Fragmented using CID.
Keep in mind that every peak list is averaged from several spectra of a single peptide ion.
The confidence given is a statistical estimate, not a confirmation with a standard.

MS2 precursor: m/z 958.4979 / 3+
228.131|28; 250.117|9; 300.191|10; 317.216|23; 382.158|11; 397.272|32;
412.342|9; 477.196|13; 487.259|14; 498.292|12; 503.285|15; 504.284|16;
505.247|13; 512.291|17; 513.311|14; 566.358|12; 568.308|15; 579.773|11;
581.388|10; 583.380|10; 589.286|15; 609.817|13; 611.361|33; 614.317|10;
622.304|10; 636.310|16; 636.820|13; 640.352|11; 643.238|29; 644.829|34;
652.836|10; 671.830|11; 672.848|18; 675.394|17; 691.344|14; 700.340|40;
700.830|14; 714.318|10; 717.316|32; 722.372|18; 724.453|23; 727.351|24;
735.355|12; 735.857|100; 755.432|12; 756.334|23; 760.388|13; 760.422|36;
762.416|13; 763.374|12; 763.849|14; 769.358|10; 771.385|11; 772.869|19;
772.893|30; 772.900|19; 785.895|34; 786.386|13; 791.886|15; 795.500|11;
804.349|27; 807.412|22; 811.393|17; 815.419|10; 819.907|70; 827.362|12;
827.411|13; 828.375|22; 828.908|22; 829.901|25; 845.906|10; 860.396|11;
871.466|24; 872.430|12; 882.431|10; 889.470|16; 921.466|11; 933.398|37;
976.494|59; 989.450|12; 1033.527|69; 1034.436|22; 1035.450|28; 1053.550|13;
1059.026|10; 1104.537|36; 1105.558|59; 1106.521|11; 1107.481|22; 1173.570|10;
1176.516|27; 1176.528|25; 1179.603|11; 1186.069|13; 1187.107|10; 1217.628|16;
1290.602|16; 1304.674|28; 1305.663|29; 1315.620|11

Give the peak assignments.
m/z 317.216: y3 +AVK
m/z 503.285: y4 +W
m/z 760.422: y7 +SGL
m/z 889.470: y8 +E
m/z 976.494: y9 +S
m/z 1033.527: y10 +G
m/z 1104.537: y11 +A
m/z 1217.628: y12 +L
m/z 1304.674: y13 +S
m/z 652.836: y13^2
m/z 228.131: b2 +IN
m/z 579.773: b11^2
m/z 636.310: b12^2 +L
m/z 671.830: b13^2 +A
m/z 700.340: b14^2 +G
m/z 735.857: b15^2 +A
m/z 828.908: b17^2 +VS
m/z 1186.069: b25^2
m/z 300.191: y3-NH3
m/z 871.466: y8-H2O
m/z 872.430: y8-NH3
m/z 921.466: y20-H2O^2
m/z 691.344: b14-H2O^2
m/z 727.351: b15-NH3^2
m/z 819.907: b17-H2O^2
m/z 636.820: b12^2+i
m/z 700.830: b14^2+i
m/z 1305.663: y13+i

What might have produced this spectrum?
INYGQSTHISGLAGAVSLAGSESGLWAVK [confident, 99%]

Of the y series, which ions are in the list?
y3, y4, y7, y8, y9, y10, y11, y12 and y13.

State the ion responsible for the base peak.
The ion b15^2 accounts for m/z 735.857: the first 15 residues (INYGQSTHISGLAGA), charge 2+.

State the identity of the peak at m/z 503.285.
The peak at m/z 503.285 is assigned to y4, which represents the last 4 residues (WAVK), charge 1+.

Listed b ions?
b2, b11, b12, b13, b14, b15, b17 and b25.